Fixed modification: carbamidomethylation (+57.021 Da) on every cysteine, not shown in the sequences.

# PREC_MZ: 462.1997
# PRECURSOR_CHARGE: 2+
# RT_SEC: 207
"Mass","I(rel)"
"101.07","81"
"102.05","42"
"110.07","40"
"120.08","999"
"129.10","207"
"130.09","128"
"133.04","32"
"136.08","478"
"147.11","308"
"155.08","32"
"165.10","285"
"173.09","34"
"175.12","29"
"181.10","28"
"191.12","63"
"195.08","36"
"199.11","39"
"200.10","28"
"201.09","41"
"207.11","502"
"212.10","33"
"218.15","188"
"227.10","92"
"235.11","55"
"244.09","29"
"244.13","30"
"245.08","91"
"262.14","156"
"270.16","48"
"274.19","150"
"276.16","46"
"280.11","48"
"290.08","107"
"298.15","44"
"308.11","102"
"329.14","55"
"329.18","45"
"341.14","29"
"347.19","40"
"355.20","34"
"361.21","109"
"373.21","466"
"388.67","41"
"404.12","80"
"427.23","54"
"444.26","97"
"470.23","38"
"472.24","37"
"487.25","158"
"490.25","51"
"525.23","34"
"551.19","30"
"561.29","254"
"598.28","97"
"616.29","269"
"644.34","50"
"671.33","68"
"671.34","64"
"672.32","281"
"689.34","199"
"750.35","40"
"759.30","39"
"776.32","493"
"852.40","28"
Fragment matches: Imm-E = 102.05, Imm-F = 120.08, y1-H2O = 129.10, y1-NH3 = 130.09, Imm-C(cam) = 133.04, y1 = 147.11, internal PE-CO = 199.11, internal NP = 212.10, internal PE = 227.10, internal EN = 244.09, y4++ = 244.13, y2 = 276.16, a2 = 280.11, b2 = 308.11, internal ENP = 341.14, y3-H2O = 355.20, y3 = 373.21, y6++ = 388.67, internal CEN = 404.12, y4 = 487.25, b4 = 551.19, y5-H2O = 598.28, y5 = 616.29, y6-NH3 = 759.30, y6 = 776.32
Best match: FCENPEK
How sure: 99%
Close rivals: none
Modifications: only the fixed ones; Elemental formula: C39H58N10O14S; Precursor mass error: -0.7 ppm; Share of listed intensity explained: 49%; Stretches of unproven order: none

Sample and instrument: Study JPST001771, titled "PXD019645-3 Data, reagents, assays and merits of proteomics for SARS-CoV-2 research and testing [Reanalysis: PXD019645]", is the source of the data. The sample: material: cells. Cleaved with trypsin. Spectrometer: Orbitrap Fusion Lumos.